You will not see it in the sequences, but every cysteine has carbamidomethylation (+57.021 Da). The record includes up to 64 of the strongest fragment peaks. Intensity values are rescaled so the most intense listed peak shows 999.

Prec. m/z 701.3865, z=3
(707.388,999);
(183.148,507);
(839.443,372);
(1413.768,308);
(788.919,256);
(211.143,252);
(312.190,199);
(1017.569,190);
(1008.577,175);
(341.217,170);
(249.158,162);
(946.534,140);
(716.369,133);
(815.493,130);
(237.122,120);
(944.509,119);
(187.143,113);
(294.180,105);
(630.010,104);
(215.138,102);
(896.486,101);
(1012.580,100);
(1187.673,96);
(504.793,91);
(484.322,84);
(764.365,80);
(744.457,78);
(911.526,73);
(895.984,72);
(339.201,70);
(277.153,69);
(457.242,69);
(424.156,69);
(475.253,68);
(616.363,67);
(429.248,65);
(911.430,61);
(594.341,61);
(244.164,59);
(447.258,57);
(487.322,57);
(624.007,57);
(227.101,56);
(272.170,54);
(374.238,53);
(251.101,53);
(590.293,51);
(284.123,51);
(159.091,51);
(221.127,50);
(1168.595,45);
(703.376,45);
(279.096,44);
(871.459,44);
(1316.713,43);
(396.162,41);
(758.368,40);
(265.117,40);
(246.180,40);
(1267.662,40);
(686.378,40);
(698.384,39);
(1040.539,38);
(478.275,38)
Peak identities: y(2) +VK 246.180, y(4) +GA 374.238, y(5) +I 487.322, y(5)^2 244.164, y(6) +E 616.363, y(7) +K 744.457, y(8) +A 815.493, y(9) +M 946.534, y(10) +A 1017.569, y(12) +GL 1187.673, y(12)^2 594.341, y(13) +Q[+0.9840] 1316.713, y(14) +P 1413.768, y(14)^2 707.388, y(15)^2 +Y 788.919, y(16)^2 +T 839.443, y(17)^2 +I 895.984, y(18)^2 +P 944.509, y(18)^3 630.010, b(2) +LT 215.138, b(3) +P 312.190, y(14)-H2O^2 698.384, b(3)-H2O 294.180, a(2) 187.143, int PI-CO 183.148, int PI 211.143, int PQ[+0.9840] 227.101, int TY-CO 237.122, int TY 265.117, int PQ[+0.9840]G 284.123, int IGAV 341.217, int PITY 475.253, y(17)^2+i 896.486
Potential peptides: {"LTPITYPQ[+0.9840]GLAMAKEIGAVK": "firm"}
Modifications: deamidation on Q8
Elemental formula: C96H160N22O28S
Calculated mass: 2101.1493 Da
Bond coverage: 15 of 19
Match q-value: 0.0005
Protein match: Ras-related C3 botulinum toxin substrate 1 (Rac1, P63001)
Location: 134-153
Organism: Mus musculus

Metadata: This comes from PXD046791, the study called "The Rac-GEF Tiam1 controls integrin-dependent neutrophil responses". The sample originates from Mus musculus. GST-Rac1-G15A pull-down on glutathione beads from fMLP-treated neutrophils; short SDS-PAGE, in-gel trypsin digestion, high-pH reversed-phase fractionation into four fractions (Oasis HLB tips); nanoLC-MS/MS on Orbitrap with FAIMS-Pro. Cleavage enzyme: trypsin. Recorded with HCD fragmentation (instrument: Orbitrap Fusion Lumos).